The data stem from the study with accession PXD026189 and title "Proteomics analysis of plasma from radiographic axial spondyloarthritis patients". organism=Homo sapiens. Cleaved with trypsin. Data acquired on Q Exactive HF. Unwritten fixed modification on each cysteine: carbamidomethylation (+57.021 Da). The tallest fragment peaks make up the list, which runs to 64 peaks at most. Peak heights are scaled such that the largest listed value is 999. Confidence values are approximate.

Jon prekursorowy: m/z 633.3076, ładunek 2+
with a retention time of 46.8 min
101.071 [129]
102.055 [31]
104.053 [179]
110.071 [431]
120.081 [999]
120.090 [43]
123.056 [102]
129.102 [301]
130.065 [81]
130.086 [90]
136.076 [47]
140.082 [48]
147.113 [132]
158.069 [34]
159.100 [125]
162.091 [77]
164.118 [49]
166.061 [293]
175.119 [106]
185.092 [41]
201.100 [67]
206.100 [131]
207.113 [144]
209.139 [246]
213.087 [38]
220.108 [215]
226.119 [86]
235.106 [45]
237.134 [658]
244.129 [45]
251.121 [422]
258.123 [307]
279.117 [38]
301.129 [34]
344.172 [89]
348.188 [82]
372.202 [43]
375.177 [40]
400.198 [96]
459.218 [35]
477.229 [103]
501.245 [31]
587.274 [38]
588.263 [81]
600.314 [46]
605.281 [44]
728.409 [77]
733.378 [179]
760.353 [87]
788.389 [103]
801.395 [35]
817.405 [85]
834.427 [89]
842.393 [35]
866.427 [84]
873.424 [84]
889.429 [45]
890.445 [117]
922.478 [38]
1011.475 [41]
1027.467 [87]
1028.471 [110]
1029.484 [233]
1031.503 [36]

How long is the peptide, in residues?
Residues: 9.

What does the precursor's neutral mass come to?
It comes to 1264.601 Da, via (m/z − 1.00728) × 2.

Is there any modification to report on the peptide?
Yes, report dioxidation on W8.

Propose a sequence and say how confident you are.
VHYTVCIW[Dioxidation]R (85%)

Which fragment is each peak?
237.134: b2+; 110.071: imm(H); 209.139: a2+; 1029.484: y7+; 175.119: y1+; 400.198: b3+; 760.353: b6+; 873.424: b7+; 866.427: y6+; 136.076: imm(Y); 600.314: b5+; 372.202: a3+; 1011.475: y7-H2O+; 375.177: y2-H2O+; 501.245: b4+

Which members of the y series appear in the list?
y1, y6 and y7.

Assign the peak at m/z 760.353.
m/z 760.353 is b6+: the first 6 residues (VHYTVC), charge 1+.